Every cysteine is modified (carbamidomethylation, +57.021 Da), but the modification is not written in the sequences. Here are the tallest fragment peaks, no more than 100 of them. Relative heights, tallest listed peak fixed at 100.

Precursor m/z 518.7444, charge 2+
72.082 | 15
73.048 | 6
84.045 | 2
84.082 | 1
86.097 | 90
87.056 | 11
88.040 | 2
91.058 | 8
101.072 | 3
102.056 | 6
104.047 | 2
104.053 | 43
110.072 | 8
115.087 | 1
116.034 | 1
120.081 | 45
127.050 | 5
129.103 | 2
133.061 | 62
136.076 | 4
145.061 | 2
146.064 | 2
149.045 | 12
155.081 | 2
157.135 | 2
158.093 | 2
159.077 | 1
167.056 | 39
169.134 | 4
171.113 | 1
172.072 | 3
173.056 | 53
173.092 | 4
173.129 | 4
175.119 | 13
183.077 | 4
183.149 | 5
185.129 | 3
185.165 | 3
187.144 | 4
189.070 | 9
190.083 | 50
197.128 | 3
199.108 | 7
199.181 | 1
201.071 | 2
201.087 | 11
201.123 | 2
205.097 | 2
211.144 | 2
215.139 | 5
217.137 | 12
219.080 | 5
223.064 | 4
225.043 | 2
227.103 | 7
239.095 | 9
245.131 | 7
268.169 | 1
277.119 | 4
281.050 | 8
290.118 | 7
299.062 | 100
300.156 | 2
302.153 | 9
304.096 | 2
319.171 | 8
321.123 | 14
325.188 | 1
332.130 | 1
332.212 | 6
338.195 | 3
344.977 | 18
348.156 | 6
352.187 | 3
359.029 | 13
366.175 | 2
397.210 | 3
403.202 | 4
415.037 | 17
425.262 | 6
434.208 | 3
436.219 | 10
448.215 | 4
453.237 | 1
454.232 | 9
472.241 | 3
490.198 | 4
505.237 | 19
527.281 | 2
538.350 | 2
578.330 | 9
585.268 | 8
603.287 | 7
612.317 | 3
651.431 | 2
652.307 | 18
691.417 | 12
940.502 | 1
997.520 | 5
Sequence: EALTGMIMGN, probability 99%
Chemical formula: C42H73N11O15S2
Error: +1.3 ppm
Share of listed intensity explained: 42%
Bonds covered: 6 of 9
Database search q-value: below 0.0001
Protein: Putative signal-transduction protein with CBS domains (Pden_4477, A1BAJ7)
Location: 136-145
Taxon: Paracoccus denitrificans
Neutral mass: 1035.474 Da
Assignments: 84.045 -> imm. E-H2O, 86.097 -> imm. L/I, 87.056 -> imm. N, 102.056 -> a1, 104.053 -> imm. M, 116.034 -> y1-NH3, 133.061 -> y1, 172.072 -> y2-H2O, 173.056 -> y2-NH3, 173.092 -> a2, 183.077 -> b2-H2O, 190.083 -> y2, 201.087 -> b2, 290.118 -> int TGM, 302.153 -> int GMI, 304.096 -> y3-NH3, 321.123 -> y3, 397.210 -> b4-H2O, 403.202 -> int LTGM, 434.208 -> y4, 454.232 -> b5-H2O, 472.241 -> b5, 585.268 -> b6-H2O, 603.287 -> b6
Probably mixed in: LVVHEIPIFGEGSR [z=3] - 175.119 -> y1, 319.171 -> y3, 448.215 -> y4, 505.237 -> y5, 578.330 -> b5, 652.307 -> y6, 691.417 -> b6

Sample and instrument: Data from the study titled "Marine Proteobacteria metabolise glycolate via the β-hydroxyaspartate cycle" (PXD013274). The specimen is from Paracoccus denitrificans PD1222. Sample details: strain: PD1222; material: cells; time: mid-exponential phase; extract: SDS lysate, tryptic peptides (SP3). The sample was digested using trypsin. Measured on Q Exactive.